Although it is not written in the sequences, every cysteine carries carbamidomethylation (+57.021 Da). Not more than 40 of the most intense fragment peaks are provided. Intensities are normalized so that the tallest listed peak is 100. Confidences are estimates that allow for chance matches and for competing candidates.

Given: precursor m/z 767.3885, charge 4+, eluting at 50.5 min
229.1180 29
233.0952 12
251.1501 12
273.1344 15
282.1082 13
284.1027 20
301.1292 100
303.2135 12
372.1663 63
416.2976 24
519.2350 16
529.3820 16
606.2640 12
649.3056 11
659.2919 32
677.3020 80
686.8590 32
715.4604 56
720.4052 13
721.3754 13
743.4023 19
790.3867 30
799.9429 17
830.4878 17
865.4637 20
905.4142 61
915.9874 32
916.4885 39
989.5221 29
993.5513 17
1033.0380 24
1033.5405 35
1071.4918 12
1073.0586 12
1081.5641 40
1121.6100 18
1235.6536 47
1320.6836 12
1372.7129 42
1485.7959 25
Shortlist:
* YHAFSAIDPSFTMILHNQYDWIIKR [99%]
Modified residues: none; Molecular formula: C144H208N36O37S; Calculated mass: 3065.5222 Da; Mass error: +0.9 ppm; Bonds covered: 22 of 24; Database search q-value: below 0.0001; Residues the ladder does not order: Y1-H2, K24-R25
Ion assignments: 229.1180 is int. ID, 233.0952 is int. TM, 251.1501 is int. LH, 273.1344 is a_2, 301.1292 is b_2, 303.2135 is y_2, 372.1663 is b_3, 416.2976 is y_3, 519.2350 is b_4, 529.3820 is y_4, 606.2640 is b_5, 649.3056 is a_6, 659.2919 is b_6-H2O, 677.3020 is b_6, 686.8590 is y_10(2+), 715.4604 is y_5, 721.3754 is y_17(3+), 743.4023 is y_11(2+), 790.3867 is b_7, 799.9429 is y_12(2+), 830.4878 is y_6, 865.4637 is y_13(2+), 905.4142 is b_8, 915.9874 is y_14(2+), 916.4885 is y_14(2+) M+1, 989.5221 is y_15(2+), 993.5513 is y_7, 1033.0380 is y_16(2+), 1033.5405 is y_16(2+) M+1, 1071.4918 is b_10-H2O, 1073.0586 is y_17-NH3(2+), 1081.5641 is y_17(2+), 1121.6100 is y_8, 1235.6536 is y_9, 1372.7129 is y_10, 1485.7959 is y_11

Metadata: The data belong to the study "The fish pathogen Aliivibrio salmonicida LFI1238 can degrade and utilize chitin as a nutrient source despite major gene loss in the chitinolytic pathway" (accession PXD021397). The sample was sourced from Aliivibrio salmonicida LFI1238. Experimental condition: strain: LFI1238; medium: minimal medium with 1% beta-chitin as sole carbon source; time: mid-exponential phase. Proteins were digested with trypsin. Instrument: Q Exactive, HCD.